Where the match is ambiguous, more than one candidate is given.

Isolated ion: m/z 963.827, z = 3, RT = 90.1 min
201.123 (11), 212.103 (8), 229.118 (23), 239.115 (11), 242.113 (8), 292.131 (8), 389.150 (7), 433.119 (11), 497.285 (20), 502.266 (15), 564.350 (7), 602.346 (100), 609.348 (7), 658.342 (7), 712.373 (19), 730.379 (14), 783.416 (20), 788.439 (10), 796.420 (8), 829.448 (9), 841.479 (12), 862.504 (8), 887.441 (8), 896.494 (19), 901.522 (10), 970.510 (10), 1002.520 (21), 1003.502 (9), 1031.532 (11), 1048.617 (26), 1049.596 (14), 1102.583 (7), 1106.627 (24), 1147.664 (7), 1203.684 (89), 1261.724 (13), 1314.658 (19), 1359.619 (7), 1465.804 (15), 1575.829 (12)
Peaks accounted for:
  497.285 y4
  712.373 y6
  783.416 y7
  896.494 y8
  1106.627 y10
  1203.684 y11
  602.346 y11 2+
  1575.829 y15
  1002.520 y19 2+
  229.118 b2
  730.379 b7
  829.448 b8
  1314.658 b13
  970.510 y19-CH4SO 2+
  201.123 a2
  242.113 internal PSG
  389.150 internal M[+15.9949]PSG
  502.266 internal PGTFV
Interpretation: VEVPGTFVGPPSM[+15.9949]PSGMPPLLASQPQPR (medium) or VEVPGTFVGPPSMPSGM[+15.9949]PPLLASQPQPR (very low)
Source protein: Sal-like protein 4 (Sall4, Q8BX22)
Position in protein: 847-874

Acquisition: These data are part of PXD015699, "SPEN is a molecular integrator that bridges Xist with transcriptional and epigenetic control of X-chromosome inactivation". Species of origin: Mus musculus. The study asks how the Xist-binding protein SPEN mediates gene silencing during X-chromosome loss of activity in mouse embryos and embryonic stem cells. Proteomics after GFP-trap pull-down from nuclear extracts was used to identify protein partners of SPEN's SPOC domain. The sample: material: nuclear extract; extract: GFP-trap immunoprecipitate. Protease used: trypsin. Which instrument and fragmentation? Q Exactive HF-X and HCD.